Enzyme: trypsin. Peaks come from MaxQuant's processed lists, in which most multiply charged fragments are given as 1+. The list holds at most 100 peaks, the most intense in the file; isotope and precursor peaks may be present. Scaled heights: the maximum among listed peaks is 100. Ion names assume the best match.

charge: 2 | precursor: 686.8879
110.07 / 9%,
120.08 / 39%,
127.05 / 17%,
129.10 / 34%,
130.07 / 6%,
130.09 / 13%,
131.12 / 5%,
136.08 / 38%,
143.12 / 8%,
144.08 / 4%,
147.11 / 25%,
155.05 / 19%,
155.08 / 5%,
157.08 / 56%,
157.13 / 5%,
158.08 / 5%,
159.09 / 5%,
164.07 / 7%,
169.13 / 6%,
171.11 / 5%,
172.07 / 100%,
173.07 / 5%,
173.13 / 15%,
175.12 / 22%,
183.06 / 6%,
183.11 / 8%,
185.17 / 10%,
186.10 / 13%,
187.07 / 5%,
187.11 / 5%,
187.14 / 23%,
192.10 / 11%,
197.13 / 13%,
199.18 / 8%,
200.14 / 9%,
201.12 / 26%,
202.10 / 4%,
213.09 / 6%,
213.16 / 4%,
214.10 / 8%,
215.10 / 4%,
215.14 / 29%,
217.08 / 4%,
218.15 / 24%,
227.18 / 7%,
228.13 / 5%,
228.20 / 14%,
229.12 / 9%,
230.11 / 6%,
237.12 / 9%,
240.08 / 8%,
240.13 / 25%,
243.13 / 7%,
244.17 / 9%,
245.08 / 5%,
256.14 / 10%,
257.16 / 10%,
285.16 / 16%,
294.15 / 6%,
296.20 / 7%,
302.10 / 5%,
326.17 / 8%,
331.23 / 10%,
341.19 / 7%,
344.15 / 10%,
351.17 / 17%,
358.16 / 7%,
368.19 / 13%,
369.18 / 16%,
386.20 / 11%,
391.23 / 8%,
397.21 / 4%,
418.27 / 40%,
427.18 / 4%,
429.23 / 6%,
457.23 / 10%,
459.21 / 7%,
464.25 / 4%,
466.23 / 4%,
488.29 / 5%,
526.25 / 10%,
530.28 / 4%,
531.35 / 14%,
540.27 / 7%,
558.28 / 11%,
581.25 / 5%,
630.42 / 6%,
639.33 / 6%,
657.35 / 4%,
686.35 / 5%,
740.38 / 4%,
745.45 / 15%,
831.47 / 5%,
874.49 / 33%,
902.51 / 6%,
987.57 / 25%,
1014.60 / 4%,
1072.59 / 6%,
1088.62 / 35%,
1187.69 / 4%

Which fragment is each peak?
147.11 is y1 +K, 218.15 is y2 +A, 331.23 is y3 +I, 418.27 is y4 +S, 531.35 is y5 +I, 630.42 is y6 +V, 745.45 is y7 +D, 874.49 is y8 +E, 987.57 is y9 +L, 1088.62 is y10 +T, 172.07 is b2 +GN, 285.16 is b3 +I, 386.20 is b4 +T, 129.10 is y1-H2O, 130.09 is y1-NH3, 200.14 is y2-H2O, 201.12 is y2-NH3, 429.23 is y8-NH3²⁺, 155.05 is b2-NH3, 368.19 is b4-H2O, 369.18 is b4-NH3, 144.08 is a2, 257.16 is a3, 344.15 is int. EDV, 358.16 is int. LED, 457.23 is int. LEDV, 459.21 is int. TLED, 173.07 is b2 isotope

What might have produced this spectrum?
{"GNITLEDVISIAK": "99%"}

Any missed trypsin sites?
Zero missed sites.